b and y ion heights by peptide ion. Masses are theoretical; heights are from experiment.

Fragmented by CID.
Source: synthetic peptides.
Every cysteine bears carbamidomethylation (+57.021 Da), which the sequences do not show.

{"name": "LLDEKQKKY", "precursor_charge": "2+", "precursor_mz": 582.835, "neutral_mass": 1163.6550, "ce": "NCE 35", "ions": [[492.2979, 999, "b8++"], [469.7507, 325, "y7++"], [855.4935, 248, "b7"], [938.4942, 226, "y7"], [526.2928, 193, "y8++"], [310.1761, 147, "y2"], [727.3985, 137, "b6"], [823.4672, 133, "y6"], [342.2024, 102, "b3"], [566.3297, 94, "y4"], [694.4246, 94, "y5"], [227.1754, 91, "b2"], [412.2372, 87, "y6++"], [471.2449, 72, "b4"], [438.2711, 63, "y3"], [599.3399, 53, "b5"], [1051.5782, 11, "y8"], [347.7159, 11, "y5++"], [983.5884, 10, "b8"], [428.2504, 7, "b7++"], [182.0812, 7, "y1"], [300.1736, 1, "b5++"]]}

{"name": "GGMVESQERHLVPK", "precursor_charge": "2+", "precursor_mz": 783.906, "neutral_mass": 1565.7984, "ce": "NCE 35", "ions": [[1323.6473, 999, "b12"], [662.3273, 899, "b12++"], [612.7932, 378, "b11++"], [726.8850, 300, "y12++"], [611.8306, 292, "y10++"], [710.8537, 156, "b13++"], [749.4781, 134, "y6"], [244.1656, 124, "y2"], [1224.5790, 115, "b11"], [556.2511, 87, "b10++"], [755.3958, 86, "y13++"], [661.3647, 81, "y11++"], [1093.6113, 72, "y9"], [593.3770, 59, "y5"], [1111.4949, 53, "b10"], [974.4360, 50, "b9"], [343.2340, 49, "y3"], [689.2923, 41, "b7"], [456.3181, 33, "y4"], [474.2017, 27, "b5"], [878.5207, 25, "y7"], [561.2337, 24, "b6"], [818.3349, 21, "b8"], [1222.6538, 18, "y10"], [1006.5792, 16, "y8"], [345.1591, 15, "b4"], [246.0907, 10, "b3"], [547.3093, 6, "y9++"], [1509.7842, 3, "y13"], [1420.7002, 2, "b13"]]}

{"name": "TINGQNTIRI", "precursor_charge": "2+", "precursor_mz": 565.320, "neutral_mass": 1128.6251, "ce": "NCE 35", "ions": [[499.7725, 999, "b9++"], [915.5007, 728, "y8"], [458.2540, 348, "y8++"], [288.2030, 249, "y2"], [801.4577, 218, "y7"], [616.3777, 119, "y5"], [502.3347, 109, "y4"], [215.1390, 107, "b2"], [401.2325, 92, "y7++"], [401.2871, 92, "y3"], [842.4366, 84, "b8"], [514.2620, 59, "b5"], [998.5378, 58, "b9"], [744.4363, 56, "y6"], [329.1819, 49, "b3"], [628.3049, 43, "b6"], [729.3526, 38, "b7"], [386.2034, 25, "b4"], [1028.5847, 2, "y9"]]}

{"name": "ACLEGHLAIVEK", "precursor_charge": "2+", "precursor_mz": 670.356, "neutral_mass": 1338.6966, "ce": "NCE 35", "ions": [[866.5094, 999, "y8"], [995.5520, 754, "y9"], [554.8217, 749, "y10++"], [965.4873, 646, "b9"], [1108.6361, 639, "y10"], [1064.5558, 547, "b10"], [634.8370, 439, "y11++"], [1193.5983, 357, "b11"], [559.3450, 351, "y5"], [852.4033, 348, "b8"], [375.2238, 348, "y3"], [781.3661, 342, "b7"], [809.4880, 295, "y7"], [488.3079, 233, "y4"], [232.0750, 226, "b2"], [276.1554, 155, "y2"], [345.1591, 140, "b3"], [474.2017, 97, "b4"], [498.2797, 64, "y9++"], [433.7584, 51, "y8++"], [483.2473, 26, "b9++"], [531.2231, 25, "b5"], [597.3028, 22, "b11++"], [532.7815, 22, "b10++"], [405.2476, 19, "y7++"], [426.7053, 13, "b8++"], [672.4291, 9, "y6"], [391.1867, 3, "b7++"], [1268.6667, 1, "y11"]]}

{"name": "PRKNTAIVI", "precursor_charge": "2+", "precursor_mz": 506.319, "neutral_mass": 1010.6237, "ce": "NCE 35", "ions": [[440.7718, 999, "b8++"], [391.2376, 289, "b7++"], [781.4679, 185, "b7"], [231.1703, 72, "y2"], [668.3839, 58, "b6"], [382.2561, 54, "b3"], [334.6956, 26, "b6++"], [254.1611, 18, "b2"], [496.2990, 15, "b4"], [597.3467, 15, "b5"], [880.5363, 13, "b8"], [758.4771, 4, "y7"], [344.2544, 4, "y3"], [457.7927, 2, "y8++"], [299.1770, 1, "b5++"], [379.7422, 1, "y7++"], [630.3821, 1, "y6"], [415.2915, 1, "y4"], [516.3392, 1, "y5"], [914.5782, 1, "y8"]]}

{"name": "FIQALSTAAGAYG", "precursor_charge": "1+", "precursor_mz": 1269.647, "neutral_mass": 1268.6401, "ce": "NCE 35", "ions": [[1194.6154, 999, "b12"], [1031.5520, 849, "b11"], [903.4935, 169, "b9"], [960.5149, 139, "b10"], [832.4564, 73, "b8"], [573.3395, 24, "b5"], [761.4192, 16, "b7"], [697.3151, 15, "y8"], [1009.4949, 9, "y11"], [460.2554, 8, "b4"], [660.3715, 7, "b6"], [810.3992, 6, "y9"], [610.2831, 5, "y7"], [881.4363, 3, "y10"], [1122.5790, 1, "y12"], [389.2183, 1, "b3"], [509.2354, 1, "y6"], [367.1612, 1, "y4"]]}